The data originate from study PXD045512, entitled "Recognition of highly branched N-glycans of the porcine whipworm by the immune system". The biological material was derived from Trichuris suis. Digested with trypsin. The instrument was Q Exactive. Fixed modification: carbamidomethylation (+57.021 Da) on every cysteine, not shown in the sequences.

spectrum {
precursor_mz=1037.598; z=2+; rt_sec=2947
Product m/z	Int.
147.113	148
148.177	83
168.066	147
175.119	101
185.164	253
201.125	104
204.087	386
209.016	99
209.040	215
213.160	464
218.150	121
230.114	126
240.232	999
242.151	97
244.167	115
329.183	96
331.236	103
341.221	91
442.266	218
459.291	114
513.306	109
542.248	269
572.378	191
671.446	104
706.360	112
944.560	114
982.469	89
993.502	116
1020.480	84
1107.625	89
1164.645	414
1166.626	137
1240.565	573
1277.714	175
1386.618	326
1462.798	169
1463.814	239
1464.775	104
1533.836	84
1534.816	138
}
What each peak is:
y1	147.113
a2	185.164
y2-NH3	201.125
b2	213.160
y2	218.150
TGA internal	230.114
VTGA internal	329.183
y3	331.236
VLQ internal	341.221
y4-NH3	442.266
y4	459.291
y5	572.378
y6	671.446
y8	944.560
y9	1107.625
y10	1164.645
y13	1462.798
y13 13C	1463.814
y14	1533.836
Leading candidate: VLVTGAAGQIGYCIVLQIAK [0.90]
PTMs: only the fixed ones | Molecular formula: C94H160N24O26S | Explained intensity: 42% | Bonds covered: 12 of 19 | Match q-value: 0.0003 | From protein: Malate dehydrogenase (M513_08209, A0A085N797) | Location: 7-26 | Measured neutral mass: 2073.181 Da | Order not shown by the fragments: V1-L2, V3-A6, G8-I10, C13-I14